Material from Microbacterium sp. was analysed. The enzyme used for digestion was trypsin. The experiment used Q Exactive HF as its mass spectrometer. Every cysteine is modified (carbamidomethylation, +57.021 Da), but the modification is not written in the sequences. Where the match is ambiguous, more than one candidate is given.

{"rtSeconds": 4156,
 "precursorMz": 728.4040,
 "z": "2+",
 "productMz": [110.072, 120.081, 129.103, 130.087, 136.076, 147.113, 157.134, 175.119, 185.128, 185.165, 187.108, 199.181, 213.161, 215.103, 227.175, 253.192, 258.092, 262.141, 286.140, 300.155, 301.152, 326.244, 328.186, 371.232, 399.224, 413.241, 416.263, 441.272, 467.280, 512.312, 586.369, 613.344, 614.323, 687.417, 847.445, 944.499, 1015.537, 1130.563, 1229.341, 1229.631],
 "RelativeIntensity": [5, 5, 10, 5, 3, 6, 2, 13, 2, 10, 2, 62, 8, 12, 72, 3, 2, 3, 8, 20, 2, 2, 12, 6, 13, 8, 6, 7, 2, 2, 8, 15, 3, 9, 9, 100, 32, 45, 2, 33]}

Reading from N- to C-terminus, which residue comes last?
Residue: arginine (R).

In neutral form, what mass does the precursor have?
The calculation (m/z − 1.00728) × 2 returns 1454.793 Da.

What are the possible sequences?
ILVDAPCTGLGALR, 90% / ILVDAPCTGIGALR, 5%

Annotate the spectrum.
175.12 [y1]; 416.26 [y4]; 586.37 [y6]; 687.42 [y7]; 847.45 [y8]; 944.50 [y9]; 1015.54 [y10]; 1130.56 [y11]; 1229.63 [y12]; 227.18 [b2]; 326.24 [b3]; 441.27 [b4]; 512.31 [b5]; 199.18 [a2]; 157.13 [internal AL-28]; 185.13 [internal AL]; 185.17 [internal LV-28]; 187.11 [internal VD-28]; 213.16 [internal LV]; 215.10 [internal VD]; 258.09 [internal PC]; 286.14 [internal VDA]; 328.19 [internal LVD]; 399.22 [internal LVDA]